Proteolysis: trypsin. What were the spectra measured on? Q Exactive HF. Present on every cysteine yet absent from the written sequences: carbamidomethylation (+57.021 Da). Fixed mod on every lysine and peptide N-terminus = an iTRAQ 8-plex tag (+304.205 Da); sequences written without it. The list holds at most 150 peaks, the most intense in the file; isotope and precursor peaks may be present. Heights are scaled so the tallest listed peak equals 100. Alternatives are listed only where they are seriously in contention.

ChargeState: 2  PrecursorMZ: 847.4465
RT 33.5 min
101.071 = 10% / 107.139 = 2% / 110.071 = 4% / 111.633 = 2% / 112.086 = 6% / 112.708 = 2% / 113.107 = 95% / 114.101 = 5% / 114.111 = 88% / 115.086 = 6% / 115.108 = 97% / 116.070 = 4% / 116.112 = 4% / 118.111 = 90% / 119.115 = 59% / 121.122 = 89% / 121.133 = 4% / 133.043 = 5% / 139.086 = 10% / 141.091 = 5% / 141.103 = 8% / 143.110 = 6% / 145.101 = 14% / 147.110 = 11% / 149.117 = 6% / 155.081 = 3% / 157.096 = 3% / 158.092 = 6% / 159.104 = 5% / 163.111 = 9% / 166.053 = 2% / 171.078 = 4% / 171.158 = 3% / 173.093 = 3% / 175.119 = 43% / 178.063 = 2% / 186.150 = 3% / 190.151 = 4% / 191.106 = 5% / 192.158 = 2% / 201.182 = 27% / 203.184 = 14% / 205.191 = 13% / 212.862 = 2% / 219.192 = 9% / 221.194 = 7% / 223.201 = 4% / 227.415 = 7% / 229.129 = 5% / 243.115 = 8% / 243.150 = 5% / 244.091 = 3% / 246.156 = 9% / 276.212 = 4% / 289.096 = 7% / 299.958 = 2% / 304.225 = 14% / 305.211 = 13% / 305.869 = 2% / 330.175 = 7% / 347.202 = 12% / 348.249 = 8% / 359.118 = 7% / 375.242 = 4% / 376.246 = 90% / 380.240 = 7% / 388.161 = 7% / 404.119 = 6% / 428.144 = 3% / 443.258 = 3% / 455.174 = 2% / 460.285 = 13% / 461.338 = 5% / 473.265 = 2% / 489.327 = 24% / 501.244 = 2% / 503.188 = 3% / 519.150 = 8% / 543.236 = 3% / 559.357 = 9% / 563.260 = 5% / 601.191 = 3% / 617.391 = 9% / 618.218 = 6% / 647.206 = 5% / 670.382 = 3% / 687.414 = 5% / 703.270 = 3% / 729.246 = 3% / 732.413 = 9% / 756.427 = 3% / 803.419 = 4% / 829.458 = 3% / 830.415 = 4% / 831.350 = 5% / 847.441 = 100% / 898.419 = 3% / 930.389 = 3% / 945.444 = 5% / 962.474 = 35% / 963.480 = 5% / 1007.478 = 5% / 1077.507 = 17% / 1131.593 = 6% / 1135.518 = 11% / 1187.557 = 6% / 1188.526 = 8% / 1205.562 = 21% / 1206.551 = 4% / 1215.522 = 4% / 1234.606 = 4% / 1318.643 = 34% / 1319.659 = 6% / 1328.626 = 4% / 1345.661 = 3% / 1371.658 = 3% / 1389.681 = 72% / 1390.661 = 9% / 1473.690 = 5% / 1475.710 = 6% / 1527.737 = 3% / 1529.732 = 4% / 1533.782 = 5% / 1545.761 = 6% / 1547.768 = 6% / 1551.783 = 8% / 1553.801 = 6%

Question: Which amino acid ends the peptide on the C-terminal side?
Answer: R (arginine).

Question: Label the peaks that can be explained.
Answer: 847.441 (prec^2), 115.108 (reporter), 113.107 (reporter), 118.111 (reporter), 376.246 (b1), 121.122 (reporter), 114.111 (reporter), 119.115 (reporter), 175.119 (y1), 962.474 (y8), 1318.643 (y11), 489.327 (b2), 1205.562 (y10), 1077.507 (y9), 305.211 (cleaved tag), 460.285 (y4), 347.202 (y3), 1135.518 (b7), 101.071 (imm Q), 559.357 (y5), 617.391 (b3), 246.156 (y2), 732.413 (b4), 1188.526 (y10-NH3), 519.150 (internal QDDC), 348.249 (a1), 289.096 (internal CQ), 330.175 (y3-NH3), 359.118 (internal QDD), 1187.557 (y10-H2O), 158.092 (y1-NH3), 112.086 (imm R-NH3), 229.129 (y2-NH3), 461.338 (a2), 1007.478 (b6), 687.414 (y6), 133.043 (imm C(cam)), 963.480 (y8 isotope), 945.444 (y8-NH3), 1234.606 (b8), 830.415 (b5-NH3), 116.112 (reporter), 443.258 (y4-NH3), 503.188 (internal DCQV), 670.382 (y6-NH3), 155.081 (internal TA-H2O), 244.091 (internal QD), 173.093 (internal TA)

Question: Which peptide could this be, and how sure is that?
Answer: AIQDDCQVITAR
P(correct): 99%
Other candidates: none

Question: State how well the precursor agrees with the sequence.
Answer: The error is +0.8 ppm, given a calculated m/z of 847.4459.

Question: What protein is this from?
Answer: Vacuolar protein sorting-associated protein 51 homolog (VPS51, A0A452FZQ5), residues 220 to 231; the same sequence is also encoded elsewhere (other genes: 1).

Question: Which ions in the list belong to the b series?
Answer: b1, b2, b3, b4, b6, b7 and b8.

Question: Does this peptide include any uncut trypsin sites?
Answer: Missed sites: 0.